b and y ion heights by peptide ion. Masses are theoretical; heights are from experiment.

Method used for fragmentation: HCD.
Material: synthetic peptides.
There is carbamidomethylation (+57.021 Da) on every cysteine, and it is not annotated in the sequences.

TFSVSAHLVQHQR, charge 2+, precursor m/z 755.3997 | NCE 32
BEGIN PEAKS
Mz 175.12 Int 30 [y1]
Mz 249.12 Int 58 [b2]
Mz 303.18 Int 27 [y2]
Mz 336.16 Int 45 [b3]
Mz 435.22 Int 4 [b4]
Mz 440.24 Int 44 [y3]
Mz 459.26 Int 39 [y7(2+)]
Mz 494.78 Int 15 [y8(2+)]
Mz 522.26 Int 4 [b5]
Mz 538.29 Int 49 [y9(2+)]
Mz 568.30 Int 64 [y4]
Mz 587.83 Int 24 [y10(2+)]
Mz 593.29 Int 5 [b6]
Mz 631.34 Int 67 [y11(2+)]
Mz 667.36 Int 89 [y5]
Mz 704.88 Int 17 [y12(2+)]
Mz 730.35 Int 28 [b7]
Mz 780.45 Int 88 [y6]
Mz 843.44 Int 18 [b8]
Mz 917.51 Int 96 [y7]
Mz 942.50 Int 13 [b9]
Mz 988.54 Int 46 [y8]
Mz 1070.56 Int 10 [b10]
Mz 1075.58 Int 100 [y9]
Mz 1174.64 Int 13 [y10]
Mz 1207.62 Int 3 [b11]
Mz 1261.68 Int 40 [y11]
Mz 1335.68 Int 3 [b12]
END PEAKS

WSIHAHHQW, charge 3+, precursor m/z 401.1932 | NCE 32
BEGIN PEAKS
Mz 205.10 Int 100 [y1]
Mz 274.12 Int 13 [b2]
Mz 333.16 Int 29 [y2]
Mz 408.19 Int 73 [y6(2+)]
Mz 464.73 Int 13 [y7(2+)]
Mz 470.21 Int 84 [y3]
Mz 508.25 Int 42 [y8(2+)]
Mz 595.30 Int 14 [b5]
Mz 607.27 Int 35 [y4]
Mz 678.31 Int 53 [y5]
Mz 732.36 Int 10 [b6]
Mz 815.37 Int 39 [y6]
Mz 869.42 Int 9 [b7]
END PEAKS

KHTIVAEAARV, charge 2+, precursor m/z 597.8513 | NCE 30
BEGIN PEAKS
Mz 118.09 Int 3 [y1]
Mz 266.16 Int 40 [b2]
Mz 367.21 Int 7 [b3]
Mz 416.26 Int 10 [y4]
Mz 480.29 Int 5 [b4]
Mz 533.80 Int 100 [y10(2+)]
Mz 539.31 Int 10 [b10(2+)]
Mz 545.30 Int 7 [y5]
Mz 616.34 Int 23 [y6]
Mz 715.41 Int 29 [y7]
Mz 828.49 Int 31 [y8]
Mz 929.54 Int 87 [y9]
Mz 1066.60 Int 14 [y10]
END PEAKS

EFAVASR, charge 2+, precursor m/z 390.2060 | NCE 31
BEGIN PEAKS
Mz 175.12 Int 17 [y1]
Mz 216.63 Int 3 [y4(2+)]
Mz 262.15 Int 15 [y2]
Mz 277.12 Int 6 [b2]
Mz 325.68 Int 1 [y6(2+)]
Mz 333.19 Int 100 [y3]
Mz 348.16 Int 2 [b3]
Mz 432.26 Int 52 [y4]
Mz 503.29 Int 81 [y5]
Mz 650.36 Int 4 [y6]
END PEAKS

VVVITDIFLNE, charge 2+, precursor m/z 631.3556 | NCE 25
BEGIN PEAKS
Mz 148.06 Int 53 [y1]
Mz 199.14 Int 67 [b2]
Mz 262.10 Int 100 [y2]
Mz 298.21 Int 40 [b3]
Mz 375.19 Int 31 [y3]
Mz 411.30 Int 22 [b4]
Mz 522.26 Int 28 [y4]
Mz 627.37 Int 28 [b6]
Mz 740.46 Int 48 [b7]
Mz 887.52 Int 79 [b8]
END PEAKS

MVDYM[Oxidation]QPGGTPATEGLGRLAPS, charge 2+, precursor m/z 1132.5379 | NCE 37
BEGIN PEAKS
Mz 203.10 Int 21 [y2]
Mz 231.12 Int 14 [b2]
Mz 274.14 Int 3 [y3]
Mz 346.14 Int 54 [b3]
Mz 509.21 Int 13 [b4]
Mz 543.32 Int 6 [y5]
Mz 600.35 Int 15 [y6]
Mz 656.24 Int 10 [b5]
Mz 713.43 Int 3 [y7]
Mz 740.89 Int 2 [y16(2+)]
Mz 770.45 Int 38 [y8]
Mz 784.30 Int 2 [b6]
Mz 899.49 Int 11 [y9]
Mz 1000.54 Int 13 [y10]
Mz 1071.58 Int 8 [y11]
Mz 1168.63 Int 86 [y12]
Mz 1269.68 Int 7 [y13]
Mz 1326.70 Int 9 [y14]
Mz 1383.72 Int 15 [y15]
Mz 1480.78 Int 100 [y16]
Mz 1608.83 Int 3 [y17]
END PEAKS

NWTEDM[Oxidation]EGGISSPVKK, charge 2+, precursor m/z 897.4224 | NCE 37
BEGIN PEAKS
Mz 147.11 Int 17 [y1]
Mz 275.21 Int 59 [y2]
Mz 301.13 Int 67 [b2]
Mz 374.28 Int 8 [y3]
Mz 402.18 Int 12 [b3]
Mz 471.33 Int 100 [y4]
Mz 558.36 Int 35 [y5]
Mz 645.39 Int 53 [y6]
Mz 758.48 Int 7 [y7]
Mz 815.50 Int 17 [y8]
Mz 872.52 Int 48 [y9]
Mz 1001.56 Int 24 [y10]
Mz 1263.62 Int 11 [y12]
Mz 1392.67 Int 10 [y13]
Mz 1493.72 Int 10 [y14]
END PEAKS

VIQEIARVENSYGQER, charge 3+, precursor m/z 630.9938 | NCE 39
BEGIN PEAKS
Mz 175.12 Int 78 [y1]
Mz 213.16 Int 22 [b2]
Mz 304.16 Int 8 [y2]
Mz 341.22 Int 7 [b3]
Mz 432.22 Int 4 [y3]
Mz 470.26 Int 4 [b4]
Mz 489.24 Int 40 [y4]
Mz 619.30 Int 7 [y10(2+)]
Mz 652.30 Int 18 [y5]
Mz 654.82 Int 30 [y11(2+)]
Mz 711.36 Int 53 [y12(2+)]
Mz 739.34 Int 18 [y6]
Mz 775.88 Int 55 [y13(2+)]
Mz 839.91 Int 100 [y14(2+)]
Mz 853.38 Int 26 [y7]
Mz 896.45 Int 18 [y15(2+)]
Mz 982.42 Int 21 [y8]
Mz 1081.49 Int 19 [y9]
END PEAKS

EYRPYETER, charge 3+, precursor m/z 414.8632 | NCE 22
BEGIN PEAKS
Mz 152.58 Int 1 [y2(2+)]
Mz 175.12 Int 11 [y1]
Mz 203.11 Int 9 [y3(2+)]
Mz 225.11 Int 1 [b3(2+)]
Mz 267.63 Int 1 [y4(2+)]
Mz 293.11 Int 1 [b2]
Mz 304.16 Int 15 [y2]
Mz 349.16 Int 1 [y5(2+)]
Mz 355.17 Int 1 [b5(2+)]
Mz 397.69 Int 6 [y6(2+)]
Mz 405.21 Int 100 [y3]
Mz 419.69 Int 1 [b6(2+)]
Mz 449.21 Int 3 [b3]
Mz 475.74 Int 14 [y7(2+)]
Mz 534.25 Int 40 [y4]
Mz 546.27 Int 2 [b4]
Mz 557.27 Int 9 [y8(2+)]
Mz 697.32 Int 6 [y5]
Mz 709.33 Int 1 [b5]
Mz 794.37 Int 1 [y6]
Mz 838.37 Int 1 [b6]
END PEAKS

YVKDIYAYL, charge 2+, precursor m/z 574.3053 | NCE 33
BEGIN PEAKS
Mz 132.10 Int 67 [y1]
Mz 263.14 Int 11 [b2]
Mz 295.17 Int 100 [y2]
Mz 366.20 Int 2 [y3]
Mz 391.23 Int 4 [b3]
Mz 391.71 Int 2 [b6(2+)]
Mz 427.23 Int 1 [b7(2+)]
Mz 443.24 Int 2 [y7(2+)]
Mz 506.26 Int 36 [b4]
Mz 619.34 Int 26 [b5]
Mz 782.41 Int 33 [b6]
Mz 853.45 Int 86 [b7]
Mz 885.47 Int 14 [y7]
Mz 984.54 Int 2 [y8]
Mz 1016.51 Int 9 [b8]
END PEAKS

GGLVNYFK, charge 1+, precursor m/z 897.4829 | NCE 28
BEGIN PEAKS
Mz 147.11 Int 10 [y1]
Mz 228.13 Int 37 [b3]
Mz 294.18 Int 33 [y2]
Mz 327.20 Int 26 [b4]
Mz 441.25 Int 18 [b5]
Mz 457.24 Int 66 [y3]
Mz 571.29 Int 100 [y4]
Mz 604.31 Int 51 [b6]
Mz 670.36 Int 29 [y5]
Mz 751.38 Int 16 [b7]
Mz 783.44 Int 7 [y6]
Mz 840.46 Int 2 [y7]
END PEAKS

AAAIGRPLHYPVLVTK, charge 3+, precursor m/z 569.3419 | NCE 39
BEGIN PEAKS
Mz 143.08 Int 100 [b2]
Mz 147.11 Int 54 [y1]
Mz 214.12 Int 38 [b3]
Mz 248.16 Int 83 [y2]
Mz 327.20 Int 8 [b4]
Mz 328.72 Int 14 [y6(2+)]
Mz 347.23 Int 34 [y3]
Mz 384.22 Int 2 [b5]
Mz 444.26 Int 32 [b9(2+)]
Mz 460.31 Int 37 [y4]
Mz 525.80 Int 25 [b10(2+)]
Mz 540.33 Int 15 [b6]
Mz 559.38 Int 7 [y5]
Mz 574.32 Int 17 [b11(2+)]
Mz 623.86 Int 14 [b12(2+)]
Mz 637.38 Int 3 [b7]
Mz 656.43 Int 58 [y6]
Mz 680.40 Int 6 [b13(2+)]
Mz 690.41 Int 12 [y12(2+)]
Mz 746.95 Int 7 [y13(2+)]
Mz 750.46 Int 52 [b8]
Mz 782.47 Int 11 [y14(2+)]
Mz 817.99 Int 2 [y15(2+)]
Mz 819.50 Int 11 [y7]
Mz 887.52 Int 32 [b9]
Mz 1050.58 Int 12 [b10]
Mz 1166.69 Int 2 [y10]
END PEAKS